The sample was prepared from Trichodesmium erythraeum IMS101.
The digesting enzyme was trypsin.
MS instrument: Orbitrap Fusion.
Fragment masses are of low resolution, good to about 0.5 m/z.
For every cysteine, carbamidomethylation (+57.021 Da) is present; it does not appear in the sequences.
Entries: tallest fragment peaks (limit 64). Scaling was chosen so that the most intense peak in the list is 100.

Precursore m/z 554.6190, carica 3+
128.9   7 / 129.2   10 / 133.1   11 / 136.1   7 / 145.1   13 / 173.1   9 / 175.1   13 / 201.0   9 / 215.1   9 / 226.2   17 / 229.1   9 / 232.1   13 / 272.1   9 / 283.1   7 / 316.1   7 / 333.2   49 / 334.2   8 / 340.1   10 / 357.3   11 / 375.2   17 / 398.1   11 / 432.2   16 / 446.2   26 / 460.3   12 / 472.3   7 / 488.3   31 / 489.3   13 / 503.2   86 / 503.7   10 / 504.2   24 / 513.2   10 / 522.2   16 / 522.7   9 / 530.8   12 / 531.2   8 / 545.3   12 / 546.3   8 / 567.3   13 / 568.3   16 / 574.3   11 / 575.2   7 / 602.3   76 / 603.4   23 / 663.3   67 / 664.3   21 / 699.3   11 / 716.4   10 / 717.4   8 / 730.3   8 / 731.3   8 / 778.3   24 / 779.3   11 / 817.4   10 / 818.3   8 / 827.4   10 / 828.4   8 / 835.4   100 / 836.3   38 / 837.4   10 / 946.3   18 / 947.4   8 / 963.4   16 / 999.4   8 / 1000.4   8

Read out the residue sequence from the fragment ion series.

The precursor at m/z 554.6190, charge 3+, has a neutral mass of 1660.835 Da.

y ladder, read from the C-terminal end, beginning with water plus a proton (19.018):
y1 175.1: +156.1 = R
y2 232.1: +57.0 = G
y3 333.2: +101.1 = T
y4 446.2: +113.0 = L/I
y5 503.2: +57.0 = G
y6 663.3: +160.1 = C(+57.02)
y7 778.3: +115.0 = D
y8 835.4: +57.1 = G
y9 963.4: +128.0 = K/Q
MH+ minus the last y ion: 698.4 = an unresolved gap

Starting from a proton (1.007), the b series reads from the N-terminus:
b? 375.2: +374.2 = an unresolved gap
b? 488.3: +113.1 = L/I
b? 545.3: +57.0 = G
b? 602.3: +57.0 = G
b? 699.3: +97.0 = P
b? 827.4: +128.1 = K/Q
b? 999.4: +172.0 = tentatively A + T, or D + G, order unknown

Result: [gap 374.2]LGGP(K/Q)GDCGLTGR, incomplete where a mass is shown. L = Leu or Ile.

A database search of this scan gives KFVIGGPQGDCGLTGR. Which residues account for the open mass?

- KFV: calculated 374.232, observed 374.2
Peptide mass: 1660.836 Da (calculated).

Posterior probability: 99%
What each peak is:
y1	175.1
y2	232.1
y3	333.2
y4	446.2
y5	503.2
y6	663.3
y7	778.3
y8	835.4
y9	963.4
y10 2+	530.8
b3	375.2
b4	488.3
b5	545.3
b6	602.3
b7	699.3
b8	827.4
b10	999.4
y3-NH3	316.1
y8-H2O	817.4
a4	460.3
b4 M+1	489.3
b6 M+1	603.4
y6 M+1	664.3
y7 M+1	779.3
y8 M+1	836.3